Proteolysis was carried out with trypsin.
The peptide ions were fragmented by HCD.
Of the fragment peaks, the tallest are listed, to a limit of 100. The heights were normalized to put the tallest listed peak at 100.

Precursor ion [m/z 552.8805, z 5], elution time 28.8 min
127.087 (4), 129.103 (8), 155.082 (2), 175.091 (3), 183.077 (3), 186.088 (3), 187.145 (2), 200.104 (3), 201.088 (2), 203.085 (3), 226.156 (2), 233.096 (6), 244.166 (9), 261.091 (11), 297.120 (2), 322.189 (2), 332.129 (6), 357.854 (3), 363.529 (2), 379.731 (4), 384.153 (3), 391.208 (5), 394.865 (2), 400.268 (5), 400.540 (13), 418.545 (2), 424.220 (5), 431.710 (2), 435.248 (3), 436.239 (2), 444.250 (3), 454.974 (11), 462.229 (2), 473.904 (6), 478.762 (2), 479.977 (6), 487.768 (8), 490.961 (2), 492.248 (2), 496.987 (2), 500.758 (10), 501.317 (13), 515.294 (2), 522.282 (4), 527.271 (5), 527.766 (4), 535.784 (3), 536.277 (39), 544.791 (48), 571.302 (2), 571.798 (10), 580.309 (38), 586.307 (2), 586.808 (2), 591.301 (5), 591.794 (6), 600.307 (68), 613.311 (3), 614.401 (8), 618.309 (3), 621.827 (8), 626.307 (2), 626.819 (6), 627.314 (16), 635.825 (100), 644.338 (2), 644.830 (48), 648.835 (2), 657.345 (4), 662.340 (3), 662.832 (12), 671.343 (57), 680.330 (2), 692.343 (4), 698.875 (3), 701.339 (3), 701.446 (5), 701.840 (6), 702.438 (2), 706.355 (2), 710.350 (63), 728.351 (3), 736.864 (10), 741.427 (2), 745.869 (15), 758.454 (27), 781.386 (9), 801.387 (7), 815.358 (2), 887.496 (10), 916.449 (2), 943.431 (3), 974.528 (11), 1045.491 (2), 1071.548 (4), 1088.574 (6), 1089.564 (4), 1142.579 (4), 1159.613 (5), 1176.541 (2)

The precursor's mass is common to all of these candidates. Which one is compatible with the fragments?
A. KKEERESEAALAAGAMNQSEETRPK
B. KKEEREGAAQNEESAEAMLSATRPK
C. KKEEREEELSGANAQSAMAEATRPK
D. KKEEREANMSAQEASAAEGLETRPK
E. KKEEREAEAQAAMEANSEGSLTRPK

Candidate E. b and y ions matched in the spectrum: 5 for A, 8 for B, 9 for C, 8 for D and 34 for E.

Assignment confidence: confident, 99%
Peak identities: {"b11++": 635.825, "b10++": 600.307, "y13++": 710.350, "b12++": 671.343, "y10++": 544.791, "y12++": 644.830, "b9++": 536.277, "y11++": 580.309, "y7": 758.454, "b11-NH3++": 627.314, "y14++": 745.869, "b10+++": 400.540, "y4": 501.317, "b12-NH3++": 662.832, "y9": 974.528, "internal ME": 261.091, "y8": 887.496, "b13++": 736.864, "b8++": 500.758, "y11-NH3++": 571.798, "y15++": 781.386, "y2": 244.166, "b2++": 129.103, "y5": 614.401, "y9++": 487.768, "b14++": 801.387, "y10": 1088.574, "y13-NH3++": 701.840, "internal ME-CO": 233.096, "b11-H2O++": 626.819, "y13+++": 473.904, "internal AME": 332.129, "b10-NH3++": 591.794, "b11+++": 424.220, "b9-H2O++": 527.271, "b10-H2O++": 591.301, "y11": 1159.613, "y3": 400.268, "y7++": 379.731, "b9-NH3++": 527.766, "b9": 1071.548, "y11-NH3": 1142.579, "y10-H2O++": 535.784, "internal AM-CO": 175.091, "internal AM": 203.085, "y8-H2O++": 435.248, "b12-H2O++": 662.340, "internal EA-H2O": 183.077, "internal AQ": 200.104, "b9+++": 357.854, "y13-H2O++": 701.339, "y8++": 444.250, "b13-NH3++": 728.351, "internal AN": 186.088, "internal EA": 201.088, "y10+++": 363.529, "b8-NH3++": 492.248, "y11-H2O++": 571.302, "y20++": 1045.491, "y2-H2O": 226.156, "b7++": 436.239, "y9-H2O++": 478.762, "y7-NH3": 741.427}